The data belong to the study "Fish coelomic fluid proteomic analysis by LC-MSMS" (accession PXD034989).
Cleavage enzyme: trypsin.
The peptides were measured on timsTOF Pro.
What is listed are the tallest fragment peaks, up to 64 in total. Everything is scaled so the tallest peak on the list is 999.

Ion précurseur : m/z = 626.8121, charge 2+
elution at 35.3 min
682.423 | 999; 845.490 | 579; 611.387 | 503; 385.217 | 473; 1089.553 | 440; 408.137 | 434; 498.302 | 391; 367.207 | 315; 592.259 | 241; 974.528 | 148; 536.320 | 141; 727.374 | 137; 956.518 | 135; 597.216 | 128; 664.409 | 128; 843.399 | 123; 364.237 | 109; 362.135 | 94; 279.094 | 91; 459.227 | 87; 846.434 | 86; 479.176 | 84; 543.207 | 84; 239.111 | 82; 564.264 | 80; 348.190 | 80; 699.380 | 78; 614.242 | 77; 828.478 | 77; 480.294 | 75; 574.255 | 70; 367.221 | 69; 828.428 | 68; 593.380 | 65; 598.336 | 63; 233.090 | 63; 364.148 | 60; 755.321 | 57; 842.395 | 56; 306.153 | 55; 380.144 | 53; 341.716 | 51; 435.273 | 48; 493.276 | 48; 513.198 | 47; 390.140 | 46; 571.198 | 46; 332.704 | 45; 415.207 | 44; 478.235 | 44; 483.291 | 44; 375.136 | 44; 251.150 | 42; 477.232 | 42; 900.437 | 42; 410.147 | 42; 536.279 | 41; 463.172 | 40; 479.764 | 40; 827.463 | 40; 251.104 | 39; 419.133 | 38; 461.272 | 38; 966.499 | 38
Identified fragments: 239.111 (HT internal) | 251.104 (a2) | 251.150 (IH internal) | 279.094 (b2) | 332.704 (y6-H2O++) | 341.716 (y6++) | 348.190 (YAL internal) | 364.148 (EYA internal) | 367.207 (y3-H2O) | 380.144 (a3) | 385.217 (y3) | 408.137 (b3) | 435.273 (ALIH internal) | 461.272 (YALI internal) | 477.232 (EYAL internal) | 479.176 (DEYA internal) | 480.294 (y4-H2O) | 498.302 (y4) | 536.279 (y9-H2O++) | 543.207 (a4) | 571.198 (b4) | 593.380 (y5-H2O) | 611.387 (y5) | 664.409 (y6-H2O) | 682.423 (y6) | 755.321 (b6) | 827.463 (y7-H2O) | 845.490 (y7) | 956.518 (y8-H2O) | 974.528 (y8) | 1089.553 (y9)
Match: YDEYALIHTK
Conf.: secure, 99%
Elemental formula: C58H85N13O18 | Precursor error: -3.1 ppm | Intensity explained: 70% | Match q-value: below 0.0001